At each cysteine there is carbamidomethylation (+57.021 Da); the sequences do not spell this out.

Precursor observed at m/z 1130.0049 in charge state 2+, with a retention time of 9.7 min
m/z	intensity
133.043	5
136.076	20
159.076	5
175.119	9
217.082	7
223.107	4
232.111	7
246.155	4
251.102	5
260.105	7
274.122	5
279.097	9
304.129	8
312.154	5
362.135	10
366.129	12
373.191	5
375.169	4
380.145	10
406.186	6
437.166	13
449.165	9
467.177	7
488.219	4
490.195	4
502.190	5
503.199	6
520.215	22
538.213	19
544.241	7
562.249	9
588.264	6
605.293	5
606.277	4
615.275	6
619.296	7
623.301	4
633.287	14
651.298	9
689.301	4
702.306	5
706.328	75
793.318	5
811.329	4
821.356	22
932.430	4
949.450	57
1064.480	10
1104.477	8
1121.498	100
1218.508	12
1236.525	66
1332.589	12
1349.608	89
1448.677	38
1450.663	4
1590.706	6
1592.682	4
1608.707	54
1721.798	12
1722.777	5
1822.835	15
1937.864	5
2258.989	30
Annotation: immonium C(cam) 133.043 | immonium Y 136.076 | b2 159.076 | y1 175.119 | int DT 217.082 | int SY-CO 223.107 | int CV-CO 232.111 | y2 246.155 | int SY 251.102 | int CV 260.105 | int LC 274.122 | int YD 279.097 | b3-H2O 304.129 | int YDT-H2O 362.135 | int SYD 366.129 | int LCV 373.191 | int TLC 375.169 | int YDT 380.145 | y3 406.186 | b4 437.166 | int SYDT 467.177 | int CVLD 488.219 | int DTLC 490.195 | y4-NH3 503.199 | b5 538.213 | y5 619.296 | a6 623.301 | b6-H2O 633.287 | b6 651.298 | y6-NH3 689.301 | y6 706.328 | b7-H2O 793.318 | b7 811.329 | y7 821.356 | y8-NH3 932.430 | y8 949.450 | y9 1064.480 | y10-NH3 1104.477 | y10 1121.498 | y11-H2O 1218.508 | y11 1236.525 | y12-NH3 1332.589 | y12 1349.608 | y13 1448.677 | y14-H2O 1590.706 | y14 1608.707 | y15 1721.798 | y16 1822.835 | y17 1937.864 | p 2258.989
Interpretation: ASYDTLCVLDGDKDSVNCAR [confident, 99%]
Share of listed intensity explained: 90%; Backbone bonds with an ion: 17 of 19; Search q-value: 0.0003

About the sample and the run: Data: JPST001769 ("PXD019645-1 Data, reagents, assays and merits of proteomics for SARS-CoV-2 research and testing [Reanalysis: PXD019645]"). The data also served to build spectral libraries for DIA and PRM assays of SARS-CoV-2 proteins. Protein digestion was performed with trypsin. Instrument for these spectra: Orbitrap Fusion Lumos.